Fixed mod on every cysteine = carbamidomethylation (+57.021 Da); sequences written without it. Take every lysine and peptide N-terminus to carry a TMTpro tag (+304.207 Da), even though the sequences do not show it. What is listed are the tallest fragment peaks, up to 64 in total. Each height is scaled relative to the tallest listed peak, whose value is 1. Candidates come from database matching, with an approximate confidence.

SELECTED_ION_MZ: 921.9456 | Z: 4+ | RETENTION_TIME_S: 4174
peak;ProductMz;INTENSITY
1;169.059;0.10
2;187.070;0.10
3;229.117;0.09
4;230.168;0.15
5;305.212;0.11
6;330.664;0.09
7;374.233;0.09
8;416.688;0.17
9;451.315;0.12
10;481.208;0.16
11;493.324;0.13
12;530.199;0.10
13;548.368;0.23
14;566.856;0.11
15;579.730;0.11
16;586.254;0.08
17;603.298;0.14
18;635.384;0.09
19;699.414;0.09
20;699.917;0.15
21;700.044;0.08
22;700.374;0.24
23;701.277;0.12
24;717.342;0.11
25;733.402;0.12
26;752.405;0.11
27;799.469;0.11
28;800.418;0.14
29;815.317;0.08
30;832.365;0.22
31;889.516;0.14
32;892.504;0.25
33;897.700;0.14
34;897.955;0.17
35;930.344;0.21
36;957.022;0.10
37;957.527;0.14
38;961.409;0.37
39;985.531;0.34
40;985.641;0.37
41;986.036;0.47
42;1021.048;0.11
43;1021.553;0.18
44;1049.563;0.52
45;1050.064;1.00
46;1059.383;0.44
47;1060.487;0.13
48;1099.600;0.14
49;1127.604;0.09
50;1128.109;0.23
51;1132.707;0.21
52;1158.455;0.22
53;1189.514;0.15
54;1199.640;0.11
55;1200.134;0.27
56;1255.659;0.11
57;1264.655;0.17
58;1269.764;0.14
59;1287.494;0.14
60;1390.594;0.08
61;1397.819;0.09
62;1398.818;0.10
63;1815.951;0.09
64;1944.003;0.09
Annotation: 451.315 is y1; 548.368 is y2; 985.641 is y6; 493.324 is y6++; 1132.707 is y7; 566.856 is y7++; 1269.764 is y8; 635.384 is y8++; 1397.819 is y9; 699.414 is y9++; 799.469 is y11++; 892.504 is y13++; 957.022 is y14++; 985.531 is y15++; 1021.048 is y16++; 1049.563 is y17++; 700.044 is y17+++; 1127.604 is y19++; 1199.640 is y21++; 586.254 is b3; 701.277 is b4; 815.317 is b6; 930.344 is b7; 1059.383 is b8; 1158.455 is b9; 1287.494 is b10; 603.298 is b4-H3PO4; 717.342 is b6-H3PO4; 832.365 is b7-H3PO4; 961.409 is b8-H3PO4; 1189.514 is b10-H3PO4; 1390.594 is b13-H3PO4; 169.059 is EG-H2O internal; 187.070 is EG internal; 229.117 is EV internal; 305.212 is whole tag; 699.917 is y9++ M+1; 957.527 is y14++ M+1; 986.036 is y15++ M+1; 1021.553 is y16++ M+1; 1050.064 is y17++ M+1; 1128.109 is y19++ M+1; 1200.134 is y21++ M+1; 1398.818 is y9 M+1
Assignment: S[Phospho]GGDGGDEVEGSGVGAGEGETVQHFPLARPK - 99%
Modified residues: phosphorylation on S1 | Precursor mass error: -4.9 ppm | Intensity explained: 76% | Bonds covered: 20 of 30 | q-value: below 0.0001 | Organism: Homo sapiens | Measured neutral mass: 3683.753 Da | Residues the ladder does not order: S1-G3, G11-S12, G13-V14, G19-E20, T21-V22, P26-R29

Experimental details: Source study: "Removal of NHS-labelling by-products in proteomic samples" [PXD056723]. The study covers Homo sapiens and Bos taurus. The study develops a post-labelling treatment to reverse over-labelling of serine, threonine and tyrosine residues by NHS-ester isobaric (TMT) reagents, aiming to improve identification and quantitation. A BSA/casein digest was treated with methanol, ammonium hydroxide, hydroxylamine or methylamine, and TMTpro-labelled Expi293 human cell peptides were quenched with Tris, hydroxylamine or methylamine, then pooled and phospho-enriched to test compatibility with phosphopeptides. Recorded for this sample: strain: Expi293; material: cell line tryptic peptides; treatment: pooled quench conditions; extract: phosphopeptide enriched (Zr IMAC); pooled channels: Tris, hydroxylamine, methylamine quench. Digest: trypsin. The instrument in this experiment was Orbitrap Ascend; ions were fragmented by HCD.